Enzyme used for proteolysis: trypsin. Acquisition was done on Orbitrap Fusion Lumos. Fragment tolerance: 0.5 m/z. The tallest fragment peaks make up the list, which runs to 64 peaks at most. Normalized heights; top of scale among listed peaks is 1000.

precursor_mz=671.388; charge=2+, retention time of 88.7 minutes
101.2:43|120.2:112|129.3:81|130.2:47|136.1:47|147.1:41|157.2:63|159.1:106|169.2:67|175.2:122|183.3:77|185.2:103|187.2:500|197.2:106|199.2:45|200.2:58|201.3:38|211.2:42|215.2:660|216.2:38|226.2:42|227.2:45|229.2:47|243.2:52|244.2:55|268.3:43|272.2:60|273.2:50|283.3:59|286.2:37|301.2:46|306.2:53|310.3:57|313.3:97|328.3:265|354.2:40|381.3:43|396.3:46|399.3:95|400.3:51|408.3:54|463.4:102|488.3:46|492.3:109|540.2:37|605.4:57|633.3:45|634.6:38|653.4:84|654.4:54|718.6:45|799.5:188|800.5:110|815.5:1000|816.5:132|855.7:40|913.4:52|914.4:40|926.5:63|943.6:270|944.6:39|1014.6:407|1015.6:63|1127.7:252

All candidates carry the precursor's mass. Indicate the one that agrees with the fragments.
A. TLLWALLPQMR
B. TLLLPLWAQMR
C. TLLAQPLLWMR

C fits best. b and y ions matched to peaks: 6 for A, 6 for B and 13 for C.

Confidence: 99%
Ions assigned: 175.2 y(1); 306.2 y(2); 492.3 y(3); 605.4 y(4); 718.6 y(5); 815.5 y(6); 408.3 y(6) 2+; 943.6 y(7); 1014.6 y(8); 1127.7 y(9); 215.2 b(2); 328.3 b(3); 399.3 b(4); 157.2 y(1)-H2O; 926.5 y(7)-NH3; 197.2 b(2)-H2O; 310.3 b(3)-H2O; 381.3 b(4)-H2O; 187.2 a(2); 159.1 immonium W; 816.5 y(6) M+1; 944.6 y(7) M+1; 1015.6 y(8) M+1